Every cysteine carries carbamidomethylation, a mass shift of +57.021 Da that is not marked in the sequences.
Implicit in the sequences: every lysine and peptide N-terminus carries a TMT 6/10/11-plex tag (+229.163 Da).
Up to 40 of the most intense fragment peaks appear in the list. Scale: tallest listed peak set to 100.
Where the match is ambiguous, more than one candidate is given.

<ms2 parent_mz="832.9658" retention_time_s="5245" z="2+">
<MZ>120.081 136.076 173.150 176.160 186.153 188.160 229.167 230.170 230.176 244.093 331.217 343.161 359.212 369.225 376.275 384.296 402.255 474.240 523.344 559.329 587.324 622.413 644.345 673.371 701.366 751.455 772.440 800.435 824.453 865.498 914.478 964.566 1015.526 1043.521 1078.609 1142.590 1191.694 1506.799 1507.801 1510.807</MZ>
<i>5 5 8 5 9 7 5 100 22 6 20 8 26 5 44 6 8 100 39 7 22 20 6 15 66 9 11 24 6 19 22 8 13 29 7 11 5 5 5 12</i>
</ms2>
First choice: EDLNVNEVFK
Estimated confidence: 0.99
PTMs: only the fixed ones; Cleavages seen: 9 of 9; From protein: Ras-related protein Rab-23 (RAB23, Q9ULC3); Species: Homo sapiens
Assigned peaks:
120.08,F immonium
230.17,intact tag
244.09,int NE
331.22,a(1)
343.16,int DLN
359.21,b(1)
376.28,y(1)
474.24,b(2)
523.34,y(2)
559.33,a(3)
587.32,b(3)
622.41,y(3)
673.37,a(4)
701.37,b(4)
751.46,y(4)
772.44,a(5)
800.44,b(5)
824.45,precursor-NH3++
865.50,y(5)
914.48,b(6)
964.57,y(6)
1015.53,a(7)
1043.52,b(7)
1078.61,y(7)
1142.59,b(8)
1191.69,y(8)

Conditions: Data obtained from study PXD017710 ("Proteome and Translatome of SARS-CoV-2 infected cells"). Taxon: Homo sapiens. Protein digestion was performed with trypsin. The measurements used Q Exactive HF as the mass spectrometer and HCD for fragmentation.